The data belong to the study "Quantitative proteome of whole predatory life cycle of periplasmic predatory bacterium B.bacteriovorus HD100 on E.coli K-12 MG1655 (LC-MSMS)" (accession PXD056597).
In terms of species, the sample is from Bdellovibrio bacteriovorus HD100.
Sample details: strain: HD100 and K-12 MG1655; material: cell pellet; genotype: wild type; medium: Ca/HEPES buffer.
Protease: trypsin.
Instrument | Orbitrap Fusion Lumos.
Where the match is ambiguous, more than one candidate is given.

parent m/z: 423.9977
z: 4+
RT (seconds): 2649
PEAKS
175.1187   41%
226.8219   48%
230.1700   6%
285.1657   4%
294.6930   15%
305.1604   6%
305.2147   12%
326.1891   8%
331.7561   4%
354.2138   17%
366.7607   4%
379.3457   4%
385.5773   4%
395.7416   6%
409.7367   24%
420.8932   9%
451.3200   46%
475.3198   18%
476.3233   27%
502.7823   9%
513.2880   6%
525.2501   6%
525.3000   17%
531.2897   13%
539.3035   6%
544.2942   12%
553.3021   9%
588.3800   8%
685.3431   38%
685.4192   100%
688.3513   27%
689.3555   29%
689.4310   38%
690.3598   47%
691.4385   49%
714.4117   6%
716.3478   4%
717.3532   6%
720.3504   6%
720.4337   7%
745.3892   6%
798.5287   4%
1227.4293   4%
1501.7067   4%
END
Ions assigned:
y1	451.3200
y2	588.3800
y2++	294.6930
b3	689.4310
b4++	409.7367
b5++	502.7823
b6++	553.3021
b6-H2O++	544.2942
cleaved tag	305.2147
Likeliest peptide: [TMTpro]-RVEEWTHK[TMTpro]
How sure: very strong
Competing matches: none close
Theoretical neutral mass: 1691.9604 Da
Intensity explained: 22%
Cleavages seen: 5 of 7